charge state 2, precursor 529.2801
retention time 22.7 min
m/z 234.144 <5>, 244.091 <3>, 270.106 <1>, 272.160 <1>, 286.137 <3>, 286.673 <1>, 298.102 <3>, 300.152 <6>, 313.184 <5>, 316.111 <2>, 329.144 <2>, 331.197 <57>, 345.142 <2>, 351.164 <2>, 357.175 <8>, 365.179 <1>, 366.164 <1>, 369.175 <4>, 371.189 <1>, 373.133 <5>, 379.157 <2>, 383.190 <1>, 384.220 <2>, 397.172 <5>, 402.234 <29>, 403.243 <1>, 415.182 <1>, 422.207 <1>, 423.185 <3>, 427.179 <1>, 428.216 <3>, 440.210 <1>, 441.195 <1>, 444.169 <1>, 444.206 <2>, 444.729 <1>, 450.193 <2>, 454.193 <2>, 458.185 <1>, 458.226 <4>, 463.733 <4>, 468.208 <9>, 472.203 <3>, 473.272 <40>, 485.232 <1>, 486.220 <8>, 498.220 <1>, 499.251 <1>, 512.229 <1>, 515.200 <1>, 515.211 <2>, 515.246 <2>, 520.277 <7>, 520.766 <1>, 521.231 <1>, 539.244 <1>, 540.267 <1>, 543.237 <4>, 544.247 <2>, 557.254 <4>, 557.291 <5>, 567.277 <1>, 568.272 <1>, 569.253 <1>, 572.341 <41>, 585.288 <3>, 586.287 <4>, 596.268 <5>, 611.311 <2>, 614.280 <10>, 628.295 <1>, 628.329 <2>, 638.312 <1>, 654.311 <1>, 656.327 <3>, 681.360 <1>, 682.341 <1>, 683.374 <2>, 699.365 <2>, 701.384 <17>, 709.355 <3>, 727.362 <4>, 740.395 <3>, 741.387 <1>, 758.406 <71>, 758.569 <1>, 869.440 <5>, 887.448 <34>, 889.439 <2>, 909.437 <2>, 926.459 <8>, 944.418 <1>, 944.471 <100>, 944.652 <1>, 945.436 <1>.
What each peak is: 234.144 is y2; 331.197 is y3; 402.234 is y4; 473.272 is y5; 572.341 is y6; 286.673 is y6(2+); 701.384 is y7; 758.406 is y8; 887.448 is y9; 944.471 is y10; 300.152 is b3; 357.175 is b4; 486.220 is b5; 585.288 is b6; 656.327 is b7; 727.362 is b8; 313.184 is y3-H2O; 384.220 is y4-H2O; 683.374 is y7-H2O; 740.395 is y8-H2O; 741.387 is y8-NH3; 371.189 is y8-NH3(2+); 869.440 is y9-H2O; 926.459 is y10-H2O; 463.733 is y10-H2O(2+); 468.208 is b5-H2O; 567.277 is b6-H2O; 638.312 is b7-H2O; 709.355 is b8-H2O; 272.160 is a3; 458.226 is a5; 557.291 is a6; 628.329 is a7; 699.365 is a8; 520.277 is parent-H2O(2+); 520.766 is parent-NH3(2+); 244.091 is int. GEG; 373.133 is int. GEGE; 415.182 is int. EGEV
Proposed peptides:
- LGEGEVAAPSK | confident
PTMs: none; Elemental formula: C45H76N12O17; Theoretical neutral mass: 1056.5451 Da; Error: +0.5 ppm; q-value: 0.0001; Protein match: Gelsolin-like domain-containing protein (NEF87_004609, A0ABY6HXS0); Taxon: Candidatus Lokiarchaeum; Observed mass: 1056.546 Da

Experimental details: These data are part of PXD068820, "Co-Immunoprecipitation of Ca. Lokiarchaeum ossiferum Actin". Sample origin: Candidatus Lokiarchaeum ossiferum. Sample details: material: formaldehyde-crosslinked cell lysate; treatment: anti-Lokiactin antibody pull-down; extract: immunoprecipitation, on-bead digest. Digestion of the proteins employed trypsin. Tandem mass spectra were obtained on timsTOF HT.